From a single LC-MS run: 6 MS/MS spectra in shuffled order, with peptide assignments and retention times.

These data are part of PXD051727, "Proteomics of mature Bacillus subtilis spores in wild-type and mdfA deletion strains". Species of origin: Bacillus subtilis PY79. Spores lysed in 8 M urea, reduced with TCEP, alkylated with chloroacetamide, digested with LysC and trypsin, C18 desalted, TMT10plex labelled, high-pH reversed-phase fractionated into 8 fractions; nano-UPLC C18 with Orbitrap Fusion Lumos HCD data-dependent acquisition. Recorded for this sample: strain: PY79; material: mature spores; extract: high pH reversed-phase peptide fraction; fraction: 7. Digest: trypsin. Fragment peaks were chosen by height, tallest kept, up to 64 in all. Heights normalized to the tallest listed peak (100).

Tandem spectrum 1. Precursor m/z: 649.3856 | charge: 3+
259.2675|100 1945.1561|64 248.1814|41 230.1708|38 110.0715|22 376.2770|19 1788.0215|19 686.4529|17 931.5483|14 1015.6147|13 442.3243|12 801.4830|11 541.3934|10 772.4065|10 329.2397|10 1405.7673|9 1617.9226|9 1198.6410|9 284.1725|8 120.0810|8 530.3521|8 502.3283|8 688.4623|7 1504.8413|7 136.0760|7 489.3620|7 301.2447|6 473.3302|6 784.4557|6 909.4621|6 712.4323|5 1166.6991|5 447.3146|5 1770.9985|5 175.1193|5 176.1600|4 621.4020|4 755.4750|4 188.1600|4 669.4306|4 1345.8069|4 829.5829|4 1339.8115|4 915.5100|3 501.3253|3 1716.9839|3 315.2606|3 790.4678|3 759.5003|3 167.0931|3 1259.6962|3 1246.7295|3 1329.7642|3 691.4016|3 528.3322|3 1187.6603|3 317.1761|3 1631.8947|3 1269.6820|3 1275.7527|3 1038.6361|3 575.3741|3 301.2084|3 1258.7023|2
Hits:
  [TMT6plex]-VLVFAGDLTDRGPK[TMT6plex], confident
Annotation: [(376.2770, "y1"), (473.3302, "y2"), (530.3521, "y3"), (686.4529, "y4"), (801.4830, "y5"), (1015.6147, "y7"), (1187.6603, "y9"), (1258.7023, "y10"), (1405.7673, "y11"), (1504.8413, "y12"), (1617.9226, "y13"), (329.2397, "b1"), (442.3243, "b2"), (541.3934, "b3"), (688.4623, "b4"), (759.5003, "b5"), (931.5483, "b7"), (669.4306, "y4-NH3"), (784.4557, "y5-NH3"), (301.2447, "a1"), (120.0810, "immonium F"), (230.1708, "intact tag"), (1259.6962, "y10 iso1")]
Elution time: 73.6 minutes

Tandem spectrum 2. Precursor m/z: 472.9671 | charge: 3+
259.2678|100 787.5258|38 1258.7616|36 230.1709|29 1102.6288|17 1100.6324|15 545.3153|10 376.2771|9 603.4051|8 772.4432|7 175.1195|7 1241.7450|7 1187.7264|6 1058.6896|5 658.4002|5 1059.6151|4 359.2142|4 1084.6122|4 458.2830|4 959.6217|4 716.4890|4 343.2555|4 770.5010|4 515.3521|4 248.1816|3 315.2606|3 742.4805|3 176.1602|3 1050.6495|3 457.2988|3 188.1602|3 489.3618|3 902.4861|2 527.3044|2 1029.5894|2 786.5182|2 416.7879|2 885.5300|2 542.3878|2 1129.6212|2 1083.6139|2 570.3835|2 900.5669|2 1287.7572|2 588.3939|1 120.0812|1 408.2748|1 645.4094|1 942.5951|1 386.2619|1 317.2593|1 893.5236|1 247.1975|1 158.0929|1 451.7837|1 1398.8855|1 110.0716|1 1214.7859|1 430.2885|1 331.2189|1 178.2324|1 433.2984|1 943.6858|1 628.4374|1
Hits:
  [TMT6plex]-EVSLNIK[TMT6plex]R, confident
Annotation: [(175.1195, "y1"), (959.6217, "y6"), (1058.6896, "y7"), (359.2142, "b1"), (458.2830, "b2"), (545.3153, "b3"), (658.4002, "b4"), (772.4432, "b5"), (885.5300, "b6"), (158.0929, "y1-NH3"), (515.3521, "y2-NH3"), (628.4374, "y3-NH3"), (742.4805, "y4-NH3"), (942.5951, "y6-NH3"), (527.3044, "b3-H2O"), (331.2189, "a1"), (430.2885, "a2"), (230.1709, "intact tag")]
Elution time: 44.9 minutes

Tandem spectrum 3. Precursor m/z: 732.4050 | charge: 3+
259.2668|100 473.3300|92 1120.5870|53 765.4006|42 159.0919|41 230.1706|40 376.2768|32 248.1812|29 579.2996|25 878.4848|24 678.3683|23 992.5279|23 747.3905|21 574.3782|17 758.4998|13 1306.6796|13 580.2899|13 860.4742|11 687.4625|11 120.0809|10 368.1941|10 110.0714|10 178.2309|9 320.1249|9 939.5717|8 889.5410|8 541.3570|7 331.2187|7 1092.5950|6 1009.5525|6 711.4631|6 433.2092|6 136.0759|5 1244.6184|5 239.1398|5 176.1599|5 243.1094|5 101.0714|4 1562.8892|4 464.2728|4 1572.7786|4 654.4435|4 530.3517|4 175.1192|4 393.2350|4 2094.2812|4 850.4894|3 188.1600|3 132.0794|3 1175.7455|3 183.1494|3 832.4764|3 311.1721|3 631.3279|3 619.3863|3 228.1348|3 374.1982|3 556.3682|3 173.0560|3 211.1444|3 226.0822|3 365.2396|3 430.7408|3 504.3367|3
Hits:
  [TMT6plex]-YADVSLNQWMALTPK[TMT6plex], confident
Annotation: [(376.2768, "y1"), (473.3300, "y2"), (574.3782, "y3"), (687.4625, "y4"), (758.4998, "y5"), (889.5410, "y6"), (393.2350, "b1"), (464.2728, "b2"), (579.2996, "b3"), (678.3683, "b4"), (765.4006, "b5"), (878.4848, "b6"), (992.5279, "b7"), (1120.5870, "b8"), (556.3682, "y3-H2O"), (747.3905, "b5-H2O"), (860.4742, "b6-H2O"), (365.2396, "a1"), (850.4894, "a6"), (1092.5950, "a8"), (228.1348, "LN internal"), (243.1094, "NQ internal"), (101.0714, "immonium Q"), (136.0759, "immonium Y"), (159.0919, "immonium W"), (230.1706, "intact tag")]
Elution time: 92.7 minutes

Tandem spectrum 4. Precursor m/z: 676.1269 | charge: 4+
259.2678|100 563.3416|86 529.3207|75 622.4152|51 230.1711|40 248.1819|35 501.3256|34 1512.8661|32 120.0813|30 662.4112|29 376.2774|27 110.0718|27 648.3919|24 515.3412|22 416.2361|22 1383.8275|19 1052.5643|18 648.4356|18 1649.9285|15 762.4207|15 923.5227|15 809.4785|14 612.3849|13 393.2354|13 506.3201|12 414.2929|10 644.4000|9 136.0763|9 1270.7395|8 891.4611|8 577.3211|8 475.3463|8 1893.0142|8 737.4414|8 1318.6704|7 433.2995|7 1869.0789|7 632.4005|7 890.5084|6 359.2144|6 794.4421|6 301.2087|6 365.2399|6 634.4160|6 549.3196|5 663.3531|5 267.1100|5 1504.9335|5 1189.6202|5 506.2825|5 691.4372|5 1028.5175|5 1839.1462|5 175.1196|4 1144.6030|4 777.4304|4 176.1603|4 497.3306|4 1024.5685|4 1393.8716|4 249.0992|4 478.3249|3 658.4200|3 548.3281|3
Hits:
  [TMT6plex]-ALTFFNEHELTYLRDFVK[TMT6plex], confident
Annotation: [(376.2774, "y1"), (475.3463, "y2"), (622.4152, "y3"), (737.4414, "y4"), (1270.7395, "y8"), (1383.8275, "y9"), (1512.8661, "y10"), (1649.9285, "y11"), (1893.0142, "y13"), (1144.6030, "y16++"), (301.2087, "b1"), (414.2929, "b2"), (515.3412, "b3"), (662.4112, "b4"), (809.4785, "b5"), (923.5227, "b6"), (1052.5643, "b7"), (1189.6202, "b8"), (1318.6704, "b9"), (497.3306, "b3-H2O"), (644.4000, "b4-H2O"), (634.4160, "a4"), (1024.5685, "a7"), (110.0718, "immonium H"), (120.0813, "immonium F"), (136.0763, "immonium Y"), (230.1711, "intact tag")]
Elution time: 94.6 minutes

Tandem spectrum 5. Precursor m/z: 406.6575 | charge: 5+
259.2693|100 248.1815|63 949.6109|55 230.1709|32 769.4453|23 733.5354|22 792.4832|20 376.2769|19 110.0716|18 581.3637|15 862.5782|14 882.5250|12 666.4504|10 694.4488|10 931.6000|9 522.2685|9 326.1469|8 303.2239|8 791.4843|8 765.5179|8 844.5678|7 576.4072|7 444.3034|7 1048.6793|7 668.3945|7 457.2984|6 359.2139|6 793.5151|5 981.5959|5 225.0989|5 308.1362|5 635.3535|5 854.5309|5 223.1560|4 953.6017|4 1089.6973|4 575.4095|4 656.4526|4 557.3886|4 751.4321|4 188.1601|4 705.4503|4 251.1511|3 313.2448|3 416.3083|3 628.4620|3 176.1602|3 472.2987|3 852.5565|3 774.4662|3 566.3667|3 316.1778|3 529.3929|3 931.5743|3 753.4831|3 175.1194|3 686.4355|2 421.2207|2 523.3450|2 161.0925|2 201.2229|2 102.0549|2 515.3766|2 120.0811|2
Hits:
  [TMT6plex]-TSHITIVVSEK[TMT6plex]K[TMT6plex], confident
Annotation: [(376.2769, "y1"), (733.5354, "y2"), (862.5782, "y3"), (949.6109, "y4"), (1048.6793, "y5"), (668.3945, "b4"), (769.4453, "b5"), (882.5250, "b6"), (981.5959, "b7"), (844.5678, "y3-H2O"), (931.6000, "y4-H2O"), (751.4321, "b5-H2O"), (303.2239, "a1"), (854.5309, "a6"), (953.6017, "a7"), (102.0549, "immonium E"), (110.0716, "immonium H"), (230.1709, "intact tag")]
Elution time: 38.4 minutes

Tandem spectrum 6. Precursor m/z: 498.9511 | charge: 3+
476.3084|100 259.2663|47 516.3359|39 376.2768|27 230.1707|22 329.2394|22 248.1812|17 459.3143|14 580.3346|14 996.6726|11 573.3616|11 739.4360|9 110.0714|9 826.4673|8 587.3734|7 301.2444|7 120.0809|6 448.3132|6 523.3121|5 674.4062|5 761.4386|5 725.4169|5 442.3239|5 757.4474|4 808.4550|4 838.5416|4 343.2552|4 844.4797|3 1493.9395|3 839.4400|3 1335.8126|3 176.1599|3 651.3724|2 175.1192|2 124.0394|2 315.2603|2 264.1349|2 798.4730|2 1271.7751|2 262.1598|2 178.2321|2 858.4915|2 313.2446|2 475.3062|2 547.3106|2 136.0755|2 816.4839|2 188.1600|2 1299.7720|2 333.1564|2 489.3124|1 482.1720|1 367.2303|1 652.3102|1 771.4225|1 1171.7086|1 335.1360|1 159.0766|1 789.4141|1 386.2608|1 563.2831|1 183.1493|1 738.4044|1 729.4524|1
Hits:
  [TMT6plex]-VFPPSSAGM[Oxidation]K[TMT6plex], confident
Annotation: [(376.2768, "y1"), (523.3121, "y2"), (262.1598, "y2++"), (580.3346, "y3"), (651.3724, "y4"), (738.4044, "y5"), (329.2394, "b1"), (476.3084, "b2"), (573.3616, "b3"), (757.4474, "b5"), (844.4797, "b6"), (459.3143, "y2-CH4SO"), (516.3359, "y3-CH4SO"), (587.3734, "y4-CH4SO"), (674.4062, "y5-CH4SO"), (761.4386, "y6-CH4SO"), (858.4915, "y7-CH4SO"), (739.4360, "b5-H2O"), (826.4673, "b6-H2O"), (301.2444, "a1"), (448.3132, "a2"), (729.4524, "a5"), (816.4839, "a6"), (159.0766, "SA internal"), (120.0809, "immonium F"), (230.1707, "intact tag")]
Elution time: 49.7 minutes